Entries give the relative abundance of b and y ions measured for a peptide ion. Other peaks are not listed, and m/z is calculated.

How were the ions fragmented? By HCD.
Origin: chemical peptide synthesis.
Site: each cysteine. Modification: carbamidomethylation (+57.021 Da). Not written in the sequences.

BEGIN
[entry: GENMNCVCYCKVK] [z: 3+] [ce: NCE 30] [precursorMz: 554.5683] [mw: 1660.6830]
Peak, m/z, I(rel), annotation
1, 147.11, 0.23, y1
2, 187.07, 0.61, b2
3, 246.18, 0.11, y2
4, 301.11, 0.16, b3
5, 349.19, 0.03, y5++
6, 374.28, 0.10, y3
7, 429.20, 0.12, y6++
8, 478.74, 0.09, y7++
9, 534.31, 0.14, y4
10, 558.75, 0.30, y8++
11, 615.78, 0.73, y9++
12, 681.30, 0.59, y10++
13, 697.37, 0.21, y5
14, 738.32, 1.00, y11++
15, 857.40, 0.61, y6
16, 956.47, 0.25, y7
17, 1116.50, 0.20, y8
18, 1230.54, 0.19, y9
END

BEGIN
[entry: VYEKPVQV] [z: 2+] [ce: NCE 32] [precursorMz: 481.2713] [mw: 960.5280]
Peak, m/z, I(rel), annotation
1, 118.09, 0.44, y1
2, 246.14, 0.32, y2
3, 263.14, 0.45, b2
4, 345.21, 0.06, y3
5, 392.18, 0.10, b3
6, 442.27, 1.00, y4
7, 520.28, 0.08, b4
8, 570.36, 0.31, y5
9, 617.33, 0.21, b5
10, 699.40, 0.73, y6
11, 716.40, 0.21, b6
12, 844.46, 0.16, b7
13, 862.47, 0.52, y7
END

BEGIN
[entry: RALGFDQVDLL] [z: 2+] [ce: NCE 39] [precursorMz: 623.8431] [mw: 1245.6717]
Peak, m/z, I(rel), annotation
1, 132.10, 0.15, y1
2, 228.15, 0.06, b2
3, 245.19, 0.18, y2
4, 330.68, 0.09, b6++
5, 341.23, 0.17, b3
6, 394.71, 0.02, b7++
7, 398.25, 0.19, b4
8, 444.24, 0.03, b8++
9, 545.32, 0.33, b5
10, 660.35, 0.83, b6
11, 788.40, 0.63, b7
12, 887.47, 0.07, b8
13, 1002.50, 1.00, b9
14, 1115.58, 0.03, b10
END

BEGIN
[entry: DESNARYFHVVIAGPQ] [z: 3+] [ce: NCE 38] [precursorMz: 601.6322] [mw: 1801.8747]
Peak, m/z, I(rel), annotation
1, 147.08, 0.13, y1
2, 244.13, 0.27, y2
3, 245.08, 0.03, b2
4, 301.15, 0.05, y3
5, 492.21, 0.02, b8++
6, 560.74, 1.00, b9++
7, 610.28, 0.43, b10++
8, 659.81, 0.20, b11++
9, 673.29, 0.01, b6
10, 716.35, 0.03, b12++
11, 836.35, 0.03, b7
12, 983.42, 0.24, b8
13, 1120.48, 0.08, b9
14, 1219.55, 0.01, b10
END

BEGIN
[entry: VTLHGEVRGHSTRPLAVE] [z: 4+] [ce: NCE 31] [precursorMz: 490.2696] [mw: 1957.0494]
Peak, m/z, I(rel), annotation
1, 148.06, 0.50, y1
2, 201.12, 0.07, b2
3, 247.13, 0.06, y2
4, 446.75, 0.01, b8++
5, 451.27, 0.04, b4
6, 505.27, 0.03, y9++
7, 528.30, 0.04, y5
8, 547.64, 0.11, b15+++
9, 548.96, 0.13, y15+++
10, 571.32, 1.00, b16+++
11, 586.65, 0.04, y16+++
12, 587.31, 0.02, b11++
13, 604.34, 0.37, b17+++
14, 620.33, 0.06, y17+++
15, 637.33, 0.03, b6
16, 661.37, 0.01, y12++
17, 736.40, 0.02, b7
18, 754.40, 0.07, y14++
19, 822.93, 0.02, y15++
20, 856.47, 0.13, b16++
END

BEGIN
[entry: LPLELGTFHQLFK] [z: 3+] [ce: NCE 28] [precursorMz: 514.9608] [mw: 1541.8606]
Peak, m/z, I(rel), annotation
1, 147.11, 0.11, y1
2, 211.14, 0.32, b2
3, 294.18, 0.11, y2
4, 336.70, 0.07, y5++
5, 407.27, 0.04, y3
6, 453.27, 0.11, b4
7, 489.26, 0.11, y8++
8, 535.32, 0.11, y4
9, 545.81, 0.32, y9++
10, 568.81, 0.18, b10++
11, 610.33, 0.46, y10++
12, 625.35, 0.07, b11++
13, 666.87, 0.82, y11++
14, 672.38, 0.14, y5
15, 715.40, 1.00, y12++
16, 819.45, 0.07, y6
17, 920.50, 0.04, y7
18, 977.52, 0.18, y8
19, 1090.60, 0.11, y9
20, 1219.65, 0.07, y10
END

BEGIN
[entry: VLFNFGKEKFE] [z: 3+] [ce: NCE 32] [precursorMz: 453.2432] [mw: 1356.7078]
Peak, m/z, I(rel), annotation
1, 148.06, 0.25, y1
2, 213.16, 0.26, b2
3, 295.13, 0.45, y2
4, 369.20, 0.09, y6++
5, 423.22, 0.29, y3
6, 442.73, 0.32, y7++
7, 499.75, 0.49, y8++
8, 552.27, 0.28, y4
9, 573.28, 0.64, y9++
10, 629.83, 0.16, y10++
11, 680.36, 0.17, y5
12, 737.38, 1.00, y6
13, 884.45, 0.65, y7
14, 998.49, 0.50, y8
15, 1145.56, 0.06, y9
END

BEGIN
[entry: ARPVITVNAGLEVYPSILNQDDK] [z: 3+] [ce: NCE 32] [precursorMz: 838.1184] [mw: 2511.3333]
Peak, m/z, I(rel), annotation
1, 147.11, 0.04, y1
2, 228.15, 0.04, b2
3, 424.27, 0.05, b4
4, 426.26, 0.12, b8++
5, 461.78, 0.17, b9++
6, 490.29, 0.28, b10++
7, 505.23, 0.06, y4
8, 515.26, 0.22, y9++
9, 537.35, 0.14, b5
10, 546.83, 0.14, b11++
11, 596.80, 0.04, y10++
12, 611.35, 0.14, b12++
13, 619.27, 0.23, y5
14, 638.40, 0.08, b6
15, 660.89, 0.02, b13++
16, 732.35, 0.23, y6
17, 737.47, 0.16, b7
18, 845.44, 0.10, y7
19, 851.51, 0.18, b8
20, 922.55, 0.15, b9
21, 932.47, 0.20, y8
22, 979.57, 0.74, b10
23, 1029.52, 1.00, y9
24, 1092.65, 0.17, b11
25, 1192.58, 0.34, y10
26, 1221.69, 0.53, b12
27, 1291.65, 0.09, y11
28, 1320.76, 0.18, b13
29, 1420.70, 0.05, y12
30, 1483.83, 0.10, b14
END

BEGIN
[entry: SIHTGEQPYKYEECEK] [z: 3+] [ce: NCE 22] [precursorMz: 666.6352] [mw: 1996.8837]
Peak, m/z, I(rel), annotation
1, 147.11, 0.07, y1
2, 201.12, 0.14, b2
3, 338.18, 0.50, b3
4, 425.71, 0.04, b8++
5, 429.17, 0.04, y6++
6, 436.19, 0.07, y3
7, 439.23, 0.18, b4
8, 493.22, 0.07, y7++
9, 565.23, 0.04, y4
10, 571.29, 0.04, b10++
11, 623.28, 0.11, y9++
12, 625.29, 0.11, b6
13, 652.82, 0.07, b11++
14, 687.31, 0.14, y10++
15, 694.27, 0.04, y5
16, 717.34, 0.04, b12++
17, 753.35, 0.14, b7
18, 780.34, 0.46, y12++
19, 781.86, 0.11, b13++
20, 830.86, 1.00, y13++
21, 857.33, 0.18, y6
22, 899.39, 0.61, y14++
23, 926.40, 0.04, b15++
24, 985.43, 0.07, y7
25, 1013.47, 0.07, b9
26, 1245.55, 0.04, y9
END

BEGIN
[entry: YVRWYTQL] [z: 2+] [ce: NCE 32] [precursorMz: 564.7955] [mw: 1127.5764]
Peak, m/z, I(rel), annotation
1, 132.10, 0.41, y1
2, 260.16, 0.13, y2
3, 263.14, 0.11, b2
4, 361.21, 0.05, y3
5, 384.70, 0.06, b5++
6, 419.24, 0.47, b3
7, 435.22, 0.09, b6++
8, 605.32, 0.33, b4
9, 768.38, 1.00, b5
10, 866.45, 0.35, y6
11, 869.43, 0.75, b6
12, 965.52, 0.05, y7
13, 997.49, 0.50, b7
END

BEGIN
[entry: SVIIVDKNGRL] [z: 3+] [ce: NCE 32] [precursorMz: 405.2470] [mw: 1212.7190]
Peak, m/z, I(rel), annotation
1, 187.11, 0.26, b2
2, 294.18, 0.10, y5++
3, 300.19, 0.03, b3
4, 345.22, 0.07, y3
5, 351.70, 0.19, y6++
6, 401.23, 0.44, y7++
7, 457.77, 0.39, y8++
8, 459.27, 0.29, y4
9, 514.32, 0.13, y9++
10, 587.36, 0.50, y5
11, 702.39, 0.81, y6
12, 801.46, 1.00, y7
13, 914.54, 0.11, y8
END